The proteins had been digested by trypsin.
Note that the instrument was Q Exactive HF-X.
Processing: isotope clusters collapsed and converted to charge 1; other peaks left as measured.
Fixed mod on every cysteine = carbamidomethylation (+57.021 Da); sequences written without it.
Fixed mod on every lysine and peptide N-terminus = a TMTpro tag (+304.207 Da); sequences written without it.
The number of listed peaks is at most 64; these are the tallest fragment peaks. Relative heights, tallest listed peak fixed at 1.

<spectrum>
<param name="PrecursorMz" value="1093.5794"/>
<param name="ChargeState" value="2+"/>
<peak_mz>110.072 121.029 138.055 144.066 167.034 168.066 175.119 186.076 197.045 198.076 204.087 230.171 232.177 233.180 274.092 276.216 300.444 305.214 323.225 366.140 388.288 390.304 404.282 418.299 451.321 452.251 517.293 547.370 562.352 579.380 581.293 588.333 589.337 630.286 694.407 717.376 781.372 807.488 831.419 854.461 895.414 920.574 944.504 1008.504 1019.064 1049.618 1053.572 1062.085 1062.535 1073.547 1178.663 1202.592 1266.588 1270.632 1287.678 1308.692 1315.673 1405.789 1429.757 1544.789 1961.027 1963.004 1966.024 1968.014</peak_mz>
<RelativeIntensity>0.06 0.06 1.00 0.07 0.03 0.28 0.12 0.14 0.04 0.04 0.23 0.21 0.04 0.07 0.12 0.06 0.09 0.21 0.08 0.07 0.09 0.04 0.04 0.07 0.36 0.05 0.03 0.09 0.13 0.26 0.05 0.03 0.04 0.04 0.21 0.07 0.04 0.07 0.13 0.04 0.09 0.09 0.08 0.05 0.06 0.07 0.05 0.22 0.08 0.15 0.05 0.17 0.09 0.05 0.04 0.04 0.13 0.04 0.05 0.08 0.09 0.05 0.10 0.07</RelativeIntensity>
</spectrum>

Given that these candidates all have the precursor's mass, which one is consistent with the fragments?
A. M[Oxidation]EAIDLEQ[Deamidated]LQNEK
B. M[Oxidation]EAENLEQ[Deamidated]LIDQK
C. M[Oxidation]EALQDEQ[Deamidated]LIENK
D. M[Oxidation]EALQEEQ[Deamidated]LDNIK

Candidate B, M[Oxidation]EAENLEQ[Deamidated]LIDQK. Per candidate, the matched b and y ions number 4 for A, 14 for B, 10 for C and 3 for D.

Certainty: 99%
Interpreted peaks: 451.32 (y1 +K), 579.38 (y2 +Q), 694.41 (y3 +D), 807.49 (y4 +I), 920.57 (y5 +L), 1049.62 (y6 +Q[Deamidated]), 1178.66 (y7 +E), 1405.79 (y9 +NL), 452.25 (b1 +M[Oxidation]), 581.29 (b2 +E), 781.37 (b4 +AE), 895.41 (b5 +N), 1008.50 (b6 +L), 1266.59 (b8 +EQ[Deamidated]), 562.35 (y2-NH3), 517.29 (b2-CH4SO), 588.33 (b3-CH4SO), 717.38 (b4-CH4SO), 831.42 (b5-CH4SO), 944.50 (b6-CH4SO), 1073.55 (b7-CH4SO), 1202.59 (b8-CH4SO), 1315.67 (b9-CH4SO), 305.21 (tag ion)